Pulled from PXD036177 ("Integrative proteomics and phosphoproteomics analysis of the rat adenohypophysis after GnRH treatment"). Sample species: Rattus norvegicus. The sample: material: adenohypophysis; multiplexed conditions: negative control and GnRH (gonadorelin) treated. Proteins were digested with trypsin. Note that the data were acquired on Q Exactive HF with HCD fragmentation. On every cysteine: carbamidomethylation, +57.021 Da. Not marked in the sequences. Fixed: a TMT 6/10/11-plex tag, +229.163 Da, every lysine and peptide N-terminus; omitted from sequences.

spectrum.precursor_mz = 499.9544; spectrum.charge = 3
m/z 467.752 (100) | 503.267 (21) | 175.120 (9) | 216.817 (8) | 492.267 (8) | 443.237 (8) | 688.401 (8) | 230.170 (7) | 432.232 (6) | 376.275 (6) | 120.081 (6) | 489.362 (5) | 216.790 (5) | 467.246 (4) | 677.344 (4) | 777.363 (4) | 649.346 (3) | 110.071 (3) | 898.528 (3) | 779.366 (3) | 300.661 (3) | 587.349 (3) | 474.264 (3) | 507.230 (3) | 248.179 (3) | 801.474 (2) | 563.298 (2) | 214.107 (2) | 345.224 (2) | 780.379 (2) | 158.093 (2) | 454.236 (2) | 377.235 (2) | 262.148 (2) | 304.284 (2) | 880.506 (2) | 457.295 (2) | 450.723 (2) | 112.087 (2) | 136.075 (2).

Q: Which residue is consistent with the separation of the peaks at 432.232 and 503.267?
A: Subtraction gives 71.035, which matches the residue mass of alanine (A) (71.037).

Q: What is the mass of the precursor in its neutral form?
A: Subtract 1.00728 from the m/z and multiply the result by 3: 1496.841 Da.

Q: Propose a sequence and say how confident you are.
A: SDAPPLTLEGIR
Chance of being right: 99%

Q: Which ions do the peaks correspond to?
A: 112.087 (immonium R-NH3) | 158.093 (y1-NH3) | 175.120 (y1) | 230.170 (cleaved tag) | 345.224 (y3) | 432.232 (b2) | 474.264 (y4) | 503.267 (b3) | 587.349 (y5) | 688.401 (y6) | 801.474 (y7) | 898.528 (y8)

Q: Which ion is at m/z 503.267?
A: The ion b3 accounts for m/z 503.267: the first 3 residues (SDA), charge 1+.

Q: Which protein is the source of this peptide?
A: NADH:ubiquinone oxidoreductase subunit AB1 (Ndufab1, A0ABK0LEF7), residues 69 to 80.

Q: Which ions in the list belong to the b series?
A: b2 and b3.